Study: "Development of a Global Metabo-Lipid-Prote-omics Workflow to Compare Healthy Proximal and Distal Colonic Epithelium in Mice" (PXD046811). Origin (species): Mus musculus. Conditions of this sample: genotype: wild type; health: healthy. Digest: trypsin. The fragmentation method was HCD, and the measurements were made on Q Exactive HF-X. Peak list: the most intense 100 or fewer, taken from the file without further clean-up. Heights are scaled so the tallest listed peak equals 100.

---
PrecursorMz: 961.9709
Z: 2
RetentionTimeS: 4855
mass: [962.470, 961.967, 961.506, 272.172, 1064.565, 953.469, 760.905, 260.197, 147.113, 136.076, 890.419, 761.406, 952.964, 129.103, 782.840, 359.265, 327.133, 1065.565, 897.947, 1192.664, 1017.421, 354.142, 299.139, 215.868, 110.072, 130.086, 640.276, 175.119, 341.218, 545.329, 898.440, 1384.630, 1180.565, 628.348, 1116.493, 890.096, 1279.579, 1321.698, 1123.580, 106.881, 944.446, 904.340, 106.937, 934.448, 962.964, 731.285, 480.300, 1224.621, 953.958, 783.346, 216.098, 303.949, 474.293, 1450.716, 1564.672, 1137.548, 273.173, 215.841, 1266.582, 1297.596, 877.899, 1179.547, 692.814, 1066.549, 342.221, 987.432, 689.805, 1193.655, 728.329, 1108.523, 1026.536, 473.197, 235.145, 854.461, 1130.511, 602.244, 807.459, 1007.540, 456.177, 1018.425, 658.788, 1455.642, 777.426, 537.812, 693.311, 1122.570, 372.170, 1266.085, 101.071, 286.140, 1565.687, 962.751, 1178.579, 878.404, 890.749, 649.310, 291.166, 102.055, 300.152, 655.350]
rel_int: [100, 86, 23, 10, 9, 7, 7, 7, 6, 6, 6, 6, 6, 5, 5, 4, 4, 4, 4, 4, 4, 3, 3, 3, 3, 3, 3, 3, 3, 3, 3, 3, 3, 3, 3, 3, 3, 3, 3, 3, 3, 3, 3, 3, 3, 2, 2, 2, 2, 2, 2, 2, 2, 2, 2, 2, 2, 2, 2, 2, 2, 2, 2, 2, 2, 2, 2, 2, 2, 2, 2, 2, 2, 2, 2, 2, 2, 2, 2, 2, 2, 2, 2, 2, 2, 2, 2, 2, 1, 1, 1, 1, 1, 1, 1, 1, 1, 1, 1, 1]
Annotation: 147.113 is y_1; 260.197 is y_2; 359.265 is y_3; 474.293 is y_4; 545.329 is y_5; 807.459 is y_7; 1007.540 is y_9; 1064.565 is y_10; 1192.664 is y_11; 1321.698 is y_12; 1450.716 is y_13; 897.947 is y_16²⁺; 216.098 is b_3; 473.197 is b_5; 602.244 is b_6; 731.285 is b_7; 987.432 is b_10; 1116.493 is b_11; 640.276 is b_12²⁺; 689.805 is b_13²⁺; 1564.672 is b_15; 782.840 is b_15²⁺; 129.103 is y_1-H2O; 130.086 is y_1-NH3; 327.133 is b_4-NH3; 456.177 is b_5-NH3; 101.071 is a_2; 952.964 is prec-H2O²⁺; 953.469 is prec-NH3²⁺; 961.967 is prec²⁺; 286.140 is int(VAD); 102.055 is immonium E; 136.076 is immonium Y; 783.346 is b_15²⁺+i; 962.470 is prec²⁺+i; 962.964 is prec²⁺+2i; 1065.565 is y_10+i; 1565.687 is b_15+i
Likeliest peptide: GASQEEEKGAEYVADVLK
Posterior probability: 99%
Mods: none
Theoretical neutral mass: 1921.9269 Da
Bonds covered: 15 of 17
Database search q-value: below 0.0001
Protein match: Scinderin (Scin, Q60604)
Position in protein: 557-574
Organism: Mus musculus
Order taken from the database: G1-A2, Q4-E5